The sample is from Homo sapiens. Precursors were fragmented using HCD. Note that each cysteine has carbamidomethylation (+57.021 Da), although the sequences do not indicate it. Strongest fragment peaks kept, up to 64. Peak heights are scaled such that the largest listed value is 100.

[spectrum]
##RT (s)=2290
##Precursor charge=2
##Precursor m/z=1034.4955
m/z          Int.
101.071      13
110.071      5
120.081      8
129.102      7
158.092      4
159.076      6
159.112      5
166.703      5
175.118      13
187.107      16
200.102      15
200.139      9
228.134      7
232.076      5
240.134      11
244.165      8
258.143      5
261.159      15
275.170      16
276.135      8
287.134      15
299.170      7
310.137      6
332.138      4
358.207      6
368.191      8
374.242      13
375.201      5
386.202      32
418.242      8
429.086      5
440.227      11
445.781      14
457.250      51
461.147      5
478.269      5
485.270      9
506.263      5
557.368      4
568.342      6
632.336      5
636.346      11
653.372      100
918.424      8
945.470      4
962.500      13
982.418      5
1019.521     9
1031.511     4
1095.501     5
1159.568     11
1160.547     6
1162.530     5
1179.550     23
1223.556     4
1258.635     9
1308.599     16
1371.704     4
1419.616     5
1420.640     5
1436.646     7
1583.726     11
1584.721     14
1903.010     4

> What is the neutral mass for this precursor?
2066.976 Da. Working: subtract the proton mass 1.00728 from the m/z, then multiply by 2.

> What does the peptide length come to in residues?
A total of 19 residues.

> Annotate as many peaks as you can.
{"Imm-Q": 101.071, "Imm-F": 120.081, "internal SA": 159.076, "a2": 159.112, "b2": 187.107, "internal AQ": 200.102, "internal QV-CO": 200.139, "internal QV": 228.134, "b3-H2O": 240.134, "b3": 258.143, "internal FQ": 276.135, "internal SAQ": 287.134, "internal AQV": 299.170, "internal PPD": 310.137, "a4": 358.207, "b4-H2O": 368.191, "internal QVF": 375.201, "b4": 386.202, "y4-NH3": 440.227, "y4": 457.250, "b5": 485.270, "internal PPDPV": 506.263, "b6": 632.336, "y6-NH3": 636.346, "y6": 653.372, "y9-NH3": 945.470, "y9": 962.500, "y10": 1019.521, "y11-NH3": 1162.530, "y11": 1179.550, "y12": 1308.599, "y13-NH3": 1419.616, "y13": 1436.646, "y14": 1583.726, "y14 isotope": 1584.721}

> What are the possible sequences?
VSAQVFQECGPPDPVPARN (very high, 99%)

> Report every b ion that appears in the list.
b2, b3, b4, b5 and b6.